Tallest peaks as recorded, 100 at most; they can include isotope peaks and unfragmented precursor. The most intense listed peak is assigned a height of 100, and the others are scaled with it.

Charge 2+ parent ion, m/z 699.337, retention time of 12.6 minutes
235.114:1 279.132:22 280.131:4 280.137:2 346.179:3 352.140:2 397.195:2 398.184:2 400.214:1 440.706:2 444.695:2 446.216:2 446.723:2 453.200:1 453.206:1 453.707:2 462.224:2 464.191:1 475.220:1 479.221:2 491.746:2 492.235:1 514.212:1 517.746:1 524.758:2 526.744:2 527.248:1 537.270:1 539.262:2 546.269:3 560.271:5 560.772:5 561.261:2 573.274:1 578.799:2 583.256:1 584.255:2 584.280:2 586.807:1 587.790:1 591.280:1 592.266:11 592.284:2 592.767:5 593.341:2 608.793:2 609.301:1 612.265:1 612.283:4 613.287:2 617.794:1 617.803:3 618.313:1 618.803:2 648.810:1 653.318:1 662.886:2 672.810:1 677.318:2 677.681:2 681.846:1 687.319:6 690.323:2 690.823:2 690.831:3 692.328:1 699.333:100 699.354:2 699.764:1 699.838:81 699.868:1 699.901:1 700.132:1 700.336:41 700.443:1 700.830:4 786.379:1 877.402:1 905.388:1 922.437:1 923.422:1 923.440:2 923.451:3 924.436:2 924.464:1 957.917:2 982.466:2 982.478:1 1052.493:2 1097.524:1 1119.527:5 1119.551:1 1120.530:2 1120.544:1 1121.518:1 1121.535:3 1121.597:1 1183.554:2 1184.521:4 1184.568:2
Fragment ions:
  279.132 y2
  687.319 y5
  786.379 y6
  923.451 y7
  462.224 y7 2+
  1052.493 y8
  526.744 y8 2+
  592.266 y9 2+
  648.810 y10 2+
  346.179 b3
  475.220 b4
  612.283 b5
  982.478 b8
  491.746 b8 2+
  1119.527 b9
  560.271 b9 2+
  608.793 b10 2+
  453.707 y7-NH3 2+
  517.746 y8-H2O 2+
  583.256 y9-H2O 2+
  584.280 a5
  690.323 precursor-H2O 2+
  690.831 precursor-NH3 2+
  699.333 precursor 2+
  280.137 y2 iso1
  527.248 y8 2+ iso1
  560.772 b9 2+ iso1
  592.767 y9 2+ iso1
  613.287 b5 iso1
  690.823 precursor-H2O 2+ iso1
  699.838 precursor 2+ iso1
  1120.530 b9 iso1
Top candidate: TIMEHVRDHPY, firm
Elemental formula: C61H92N18O18S; Monoisotopic mass: 1396.6558 Da; Intensity explained: 65%; Backbone bonds with an ion: 9 of 10; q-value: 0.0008; Organism: Mus musculus

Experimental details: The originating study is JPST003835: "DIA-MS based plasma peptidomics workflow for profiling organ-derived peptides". Biological source: Mus musculus. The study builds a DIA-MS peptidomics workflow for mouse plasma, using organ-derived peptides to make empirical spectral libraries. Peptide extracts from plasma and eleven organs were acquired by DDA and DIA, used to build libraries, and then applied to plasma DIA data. The sample: material: pancreas; extract: endogenous peptide extract. A protease was not used on the sample before the peptides were measured. Data were collected on timsTOF HT.